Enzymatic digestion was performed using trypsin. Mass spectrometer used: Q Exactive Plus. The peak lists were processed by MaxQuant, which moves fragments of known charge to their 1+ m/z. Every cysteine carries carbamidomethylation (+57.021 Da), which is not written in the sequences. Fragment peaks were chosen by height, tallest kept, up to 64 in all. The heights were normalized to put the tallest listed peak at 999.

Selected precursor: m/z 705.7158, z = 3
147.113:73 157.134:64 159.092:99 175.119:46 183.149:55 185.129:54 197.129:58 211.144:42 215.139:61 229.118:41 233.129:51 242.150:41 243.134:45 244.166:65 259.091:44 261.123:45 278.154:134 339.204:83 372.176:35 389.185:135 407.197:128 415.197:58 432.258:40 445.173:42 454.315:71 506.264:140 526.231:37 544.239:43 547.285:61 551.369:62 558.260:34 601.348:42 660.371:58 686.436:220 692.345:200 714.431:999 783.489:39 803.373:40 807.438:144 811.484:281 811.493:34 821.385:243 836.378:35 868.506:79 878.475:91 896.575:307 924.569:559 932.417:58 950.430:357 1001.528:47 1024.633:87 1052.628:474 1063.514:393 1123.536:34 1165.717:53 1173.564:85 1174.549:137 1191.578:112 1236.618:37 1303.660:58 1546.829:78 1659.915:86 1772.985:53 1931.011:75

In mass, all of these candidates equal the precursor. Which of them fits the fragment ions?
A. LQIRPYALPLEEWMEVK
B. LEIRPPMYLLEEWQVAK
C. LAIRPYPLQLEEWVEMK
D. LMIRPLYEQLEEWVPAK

Pick C, LAIRPYPLQLEEWVEMK. b and y ions matched in the spectrum: 10 for A, 3 for B, 19 for C and 2 for D.

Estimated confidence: 99%
Annotation:
147.113,y1
157.134,a2
159.092,immonium W
183.149,internal PL-CO
185.129,b2
211.144,internal PL
215.139,internal LE-CO
229.118,internal VE
233.129,internal PY-CO
242.150,internal LQ
243.134,internal LE
259.091,internal EE
261.123,internal PY
278.154,y2
339.204,internal PLQ
372.176,internal LEE
389.185,y3-H2O
407.197,y3
415.197,internal EWV
445.173,internal EEW
454.315,b4
506.264,y4
544.239,internal EEWV
551.369,b5
558.260,internal LEEW
686.436,a6
692.345,y5
714.431,b6
783.489,a7
803.373,y6-H2O
811.484,b7
821.385,y6
896.575,a8
924.569,b8
932.417,y7-H2O
950.430,y7
1001.528,y16++
1024.633,a9
1052.628,b9
1063.514,y8
1165.717,b10
1173.564,y9-H2O
1174.549,y9-NH3
1191.578,y9
1931.011,y15